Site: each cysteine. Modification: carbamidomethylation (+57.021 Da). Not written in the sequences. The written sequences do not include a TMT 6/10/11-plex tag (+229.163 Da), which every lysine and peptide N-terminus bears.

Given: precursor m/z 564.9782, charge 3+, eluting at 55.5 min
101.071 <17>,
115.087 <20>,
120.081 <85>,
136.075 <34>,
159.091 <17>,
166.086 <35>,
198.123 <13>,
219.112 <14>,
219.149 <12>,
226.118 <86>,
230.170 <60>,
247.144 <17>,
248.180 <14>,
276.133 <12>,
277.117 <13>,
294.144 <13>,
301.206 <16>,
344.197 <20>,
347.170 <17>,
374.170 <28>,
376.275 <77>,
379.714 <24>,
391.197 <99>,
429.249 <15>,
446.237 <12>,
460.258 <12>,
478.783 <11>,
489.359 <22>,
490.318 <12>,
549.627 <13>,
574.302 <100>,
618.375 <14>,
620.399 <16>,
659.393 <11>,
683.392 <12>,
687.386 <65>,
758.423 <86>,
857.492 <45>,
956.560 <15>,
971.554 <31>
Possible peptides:
  TENIAVVFAQPQF - 99%
Modifications: only the fixed ones
Chemical formula: C76[13C]4H122N17[15N]O22
Theoretical neutral mass: 1691.9086 Da
Intensity explained: 70%
Cleavages seen: 9 of 12
Neutral mass: 1691.913 Da
Order not fixed by the main ion series: T1-E2, F8-Q10
What each peak is: 166.09 (y1); 294.14 (y2); 391.20 (y3); 460.26 (b2); 574.30 (b3); 687.39 (b4); 758.42 (b5); 857.49 (b6); 956.56 (b7); 276.13 (y2-H2O); 277.12 (y2-NH3); 374.17 (y3-NH3); 659.39 (a4); 198.12 (internal-QP-CO); 219.11 (internal-FA); 219.15 (internal-VF-CO); 226.12 (internal-QP); 247.14 (internal-VF); 347.17 (internal-FAQ); 446.24 (internal-VFAQ); 101.07 (imm(Q)); 120.08 (imm(F)); 230.17 (intact tag)

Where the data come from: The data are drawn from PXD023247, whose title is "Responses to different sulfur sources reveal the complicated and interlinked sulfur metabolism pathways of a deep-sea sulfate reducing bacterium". Species of origin: Oceanidesulfovibrio marinus. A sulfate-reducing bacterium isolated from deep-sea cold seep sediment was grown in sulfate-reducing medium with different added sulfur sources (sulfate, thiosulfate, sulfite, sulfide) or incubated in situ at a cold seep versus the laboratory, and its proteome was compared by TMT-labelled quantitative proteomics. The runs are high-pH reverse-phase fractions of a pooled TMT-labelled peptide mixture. Sample details: run type: fraction series; strain: CS1; material: cells. Protease used: trypsin. Precursors were fragmented using HCD; instrument: Q Exactive Plus.